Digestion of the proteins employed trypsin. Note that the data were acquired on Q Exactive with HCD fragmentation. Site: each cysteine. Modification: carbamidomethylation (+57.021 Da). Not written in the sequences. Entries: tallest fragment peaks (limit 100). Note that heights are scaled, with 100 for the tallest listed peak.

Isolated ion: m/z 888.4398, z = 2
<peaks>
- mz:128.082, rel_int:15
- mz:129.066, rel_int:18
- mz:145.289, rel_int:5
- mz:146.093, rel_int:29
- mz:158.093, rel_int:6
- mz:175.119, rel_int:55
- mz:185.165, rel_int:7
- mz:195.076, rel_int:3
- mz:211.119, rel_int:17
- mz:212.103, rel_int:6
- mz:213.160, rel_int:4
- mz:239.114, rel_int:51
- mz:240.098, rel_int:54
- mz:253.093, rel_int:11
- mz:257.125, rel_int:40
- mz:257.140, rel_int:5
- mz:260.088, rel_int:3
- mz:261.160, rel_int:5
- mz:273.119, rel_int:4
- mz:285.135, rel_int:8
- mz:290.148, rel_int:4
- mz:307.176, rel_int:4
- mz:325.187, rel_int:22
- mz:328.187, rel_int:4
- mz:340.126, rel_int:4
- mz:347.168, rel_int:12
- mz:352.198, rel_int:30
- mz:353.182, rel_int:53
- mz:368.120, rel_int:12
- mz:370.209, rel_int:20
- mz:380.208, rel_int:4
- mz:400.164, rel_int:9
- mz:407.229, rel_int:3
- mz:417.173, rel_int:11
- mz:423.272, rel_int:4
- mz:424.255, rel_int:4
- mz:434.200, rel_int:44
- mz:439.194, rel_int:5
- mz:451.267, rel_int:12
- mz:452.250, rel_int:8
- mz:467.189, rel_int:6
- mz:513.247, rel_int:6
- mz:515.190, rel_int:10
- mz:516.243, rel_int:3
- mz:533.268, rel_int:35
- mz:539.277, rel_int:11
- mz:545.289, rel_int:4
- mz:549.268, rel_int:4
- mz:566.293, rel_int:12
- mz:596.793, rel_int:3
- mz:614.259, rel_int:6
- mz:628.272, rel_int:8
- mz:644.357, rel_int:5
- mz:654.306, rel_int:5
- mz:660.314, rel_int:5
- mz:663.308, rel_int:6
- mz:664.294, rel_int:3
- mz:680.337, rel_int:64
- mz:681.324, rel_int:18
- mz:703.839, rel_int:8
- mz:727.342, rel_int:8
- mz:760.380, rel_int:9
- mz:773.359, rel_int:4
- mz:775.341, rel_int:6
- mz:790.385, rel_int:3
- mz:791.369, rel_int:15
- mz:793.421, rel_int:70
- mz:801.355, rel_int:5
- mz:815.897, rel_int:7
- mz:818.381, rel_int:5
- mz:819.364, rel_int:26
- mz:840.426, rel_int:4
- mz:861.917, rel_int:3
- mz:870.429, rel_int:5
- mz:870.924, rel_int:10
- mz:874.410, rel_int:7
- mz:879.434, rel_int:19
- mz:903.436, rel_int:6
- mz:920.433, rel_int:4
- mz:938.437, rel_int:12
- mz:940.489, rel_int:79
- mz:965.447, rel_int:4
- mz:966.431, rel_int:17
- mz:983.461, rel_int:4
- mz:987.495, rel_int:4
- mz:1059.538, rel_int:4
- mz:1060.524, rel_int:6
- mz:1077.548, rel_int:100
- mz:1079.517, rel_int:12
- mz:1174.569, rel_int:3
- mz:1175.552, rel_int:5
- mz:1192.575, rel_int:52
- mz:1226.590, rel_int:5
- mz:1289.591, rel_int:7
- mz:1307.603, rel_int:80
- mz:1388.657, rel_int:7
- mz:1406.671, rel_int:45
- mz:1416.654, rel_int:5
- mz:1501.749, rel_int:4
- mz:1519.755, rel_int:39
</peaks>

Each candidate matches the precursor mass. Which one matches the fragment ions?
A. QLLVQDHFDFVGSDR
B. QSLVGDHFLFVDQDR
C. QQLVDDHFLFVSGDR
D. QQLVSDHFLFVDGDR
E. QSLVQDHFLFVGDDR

Option: C; peptide: QQLVDDHFLFVSGDR. How many b and y ions match? 5 for A, 2 for B, 21 for C, 11 for D and 2 for E.

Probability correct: 99%
Explained peaks:
- y1+, 175.119
- y2+, 290.148
- y3+, 347.168
- y4+, 434.200
- y5+, 533.268
- y6+, 680.337
- y7+, 793.421
- y8+, 940.489
- y9+, 1077.548
- y9++, 539.277
- y10+, 1192.575
- y10++, 596.793
- y11+, 1307.603
- y11++, 654.306
- y12+, 1406.671
- y12++, 703.839
- y13+, 1519.755
- y13++, 760.380
- b2+, 257.125
- b3+, 370.209
- b8+, 983.461
- y1-NH3+, 158.093
- y2-NH3+, 273.119
- y4-NH3+, 417.173
- y5-NH3+, 516.243
- y6-NH3+, 663.308
- y9-H2O+, 1059.538
- y9-NH3+, 1060.524
- y10-H2O+, 1174.569
- y10-NH3+, 1175.552
- y11-H2O+, 1289.591
- y12-H2O+, 1388.657
- y13-H2O+, 1501.749
- y14-NH3++, 815.897
- b2-H2O+, 239.114
- b2-NH3+, 240.098
- b3-H2O+, 352.198
- b3-NH3+, 353.182
- b4-H2O+, 451.267
- b4-NH3+, 452.250
- b5-H2O+, 566.293
- b6-H2O+, 681.324
- b7-H2O+, 818.381
- b7-NH3+, 819.364
- b8-H2O+, 965.447
- b8-NH3+, 966.431
- b9-NH3+, 1079.517
- b10-NH3+, 1226.590
- precursor-H2O++, 879.434
- int LV-CO, 185.165
- int LV, 213.160
- int DH, 253.093
- int HF-CO, 257.140
- int SGD, 260.088
- int FL, 261.160
- int HF, 285.135
- int LVD, 328.187
- int DDH, 368.120
- int DHF, 400.164
- int VDDH, 467.189
- int DHFL, 513.247
- int DDHF, 515.190
- int HFLF, 545.289